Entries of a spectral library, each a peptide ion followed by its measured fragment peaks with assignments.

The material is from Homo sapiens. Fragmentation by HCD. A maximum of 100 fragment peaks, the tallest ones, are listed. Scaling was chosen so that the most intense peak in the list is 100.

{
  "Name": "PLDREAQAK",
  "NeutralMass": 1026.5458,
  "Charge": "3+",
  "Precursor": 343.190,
  "masses": [465.756,157.084,183.150,114.092,327.079,129.103,211.145,409.213,218.151,147.114,713.356,171.102,130.087,409.710,714.349,163.076,129.055,406.208,682.360,784.403,199.058,262.135,351.698,325.213,322.154,113.108,785.391,601.259,391.713,231.160,350.192,247.129,405.711,600.276,756.409,259.998,585.301,392.209,457.244,200.140,643.321,258.158,301.144,174.992,802.412,472.215,241.640,757.400,811.398,175.120,252.979,546.294,301.666,251.001,261.133,189.113,375.200,589.298,800.392,271.656,302.045,111.045,579.108,157.097,417.250,445.224,147.066,283.117,256.013,333.861,261.476,284.035,327.687,181.085,328.259,157.048,382.045,320.355,370.701,225.112,129.112,218.125,163.065,185.117,147.123,127.040],
  "heights": [100,54,50,44,40,35,30,23,20,19,19,18,17,17,16,16,12,11,11,10,10,9,9,9,9,9,8,8,5,5,5,5,5,5,4,4,4,4,4,4,4,4,4,3,3,3,3,3,3,3,3,3,3,3,3,3,3,3,3,3,3,3,3,2,2,2,2,2,2,2,2,2,2,2,2,2,2,2,2,2,2,2,2,2,1,1],
  "label": ["y8^2","","a2","","","y1-H2O","b2","y7^2","y2","y1","","","y1-NH3","","","","","","b6","","","","y6^2","","","","","","","","","","b7^2","","","","","","y8-NH3^2","y2-H2O","","","","","","int(DREA)","b4^2","","","","","y5","","","","","","","y7-NH3","","","","","","y4","","","","","","","","","","","","","","","","","","","","",""]
}
Match probability: 99%

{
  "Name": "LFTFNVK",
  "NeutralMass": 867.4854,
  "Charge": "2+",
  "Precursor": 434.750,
  "masses": [608.342,233.165,120.081,755.410,363.167,737.400,360.225,507.294,249.124,261.160,221.129,246.182,147.113,462.236,262.119,129.103,618.326,186.124,343.200,591.299,369.202,686.421,510.235,366.211,214.119,564.301,425.746,130.087,492.226,563.298,592.289,573.340,590.331,490.266,231.114,335.172,157.134,361.187,444.226,581.312,175.119,315.204,378.181,444.294,146.064,522.302,417.214,210.950,345.157],
  "heights": [100,77,75,35,26,23,19,17,15,13,10,9,9,8,8,7,7,7,6,5,4,4,4,3,3,3,3,3,3,3,3,3,2,2,2,2,2,2,2,2,2,2,2,2,2,1,1,1,1],
  "label": ["y5","a2","F immonium","y6","int(TFN)","y6-H2O","y3","y4","int(FT)","b2","int(FT-CO)","y2","y1","int(TFNV)","int(FN)","y1-H2O","","int(NV-CO)","y3-NH3","","y6-H2O^2","","int(FTFN)","","int(NV)","","parent-H2O^2","y1-NH3","","","","","y5-H2O","y4-NH3","int(FT-H2O)","","","int(FNV)","","","","","","","","","","","int(TFN-H2O)"]
}
Match probability: 99%